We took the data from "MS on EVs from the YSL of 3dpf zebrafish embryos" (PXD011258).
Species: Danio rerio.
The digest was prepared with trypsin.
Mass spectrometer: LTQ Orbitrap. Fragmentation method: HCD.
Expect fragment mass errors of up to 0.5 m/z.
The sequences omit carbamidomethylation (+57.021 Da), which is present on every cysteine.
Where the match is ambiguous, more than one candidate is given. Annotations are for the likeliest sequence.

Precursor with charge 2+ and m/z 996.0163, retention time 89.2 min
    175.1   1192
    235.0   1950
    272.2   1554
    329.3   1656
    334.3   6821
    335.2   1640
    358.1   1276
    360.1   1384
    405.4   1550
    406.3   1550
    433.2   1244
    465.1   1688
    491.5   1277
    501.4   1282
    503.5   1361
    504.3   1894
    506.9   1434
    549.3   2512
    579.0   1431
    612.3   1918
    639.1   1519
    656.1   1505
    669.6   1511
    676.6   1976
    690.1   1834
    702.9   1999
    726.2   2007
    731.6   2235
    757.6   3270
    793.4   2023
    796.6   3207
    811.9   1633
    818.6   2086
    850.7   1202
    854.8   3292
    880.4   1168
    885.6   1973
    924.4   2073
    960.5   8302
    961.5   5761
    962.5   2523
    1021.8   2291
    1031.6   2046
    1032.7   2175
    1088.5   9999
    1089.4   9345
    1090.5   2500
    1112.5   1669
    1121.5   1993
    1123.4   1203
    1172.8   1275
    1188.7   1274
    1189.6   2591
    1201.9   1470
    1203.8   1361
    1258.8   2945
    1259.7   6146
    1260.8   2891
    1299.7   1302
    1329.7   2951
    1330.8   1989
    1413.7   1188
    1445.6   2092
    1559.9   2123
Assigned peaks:
ion	m/z
y5	549.3
y11	1088.5
y13 +GI	1258.8
y14 +A	1329.7
b3 +VYA	334.3
b4 +V	433.2
b9-H2O	885.6
y9 or b10	960.5
y10 or b11	1031.6
y14 iso1	1330.8
Candidates:
1) VYAVNDAGIGAPSNISMAIK - high
Molecular formula: C87H143N23O28S
Calculated mass: 1990.0194 Da
Precursor error: -0.7 ppm
Explained intensity: 26%
Bonds covered: 6 of 19
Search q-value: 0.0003
Protein match: Titin isoform X1 (ttn.1, A0AC58GHJ4)
Protein positions: 22569-22588
Observed mass: 1990.018 Da
Residues whose order the peaks leave open: V1-A3, N5-D6, G8-I9, G10-I15, S16-K20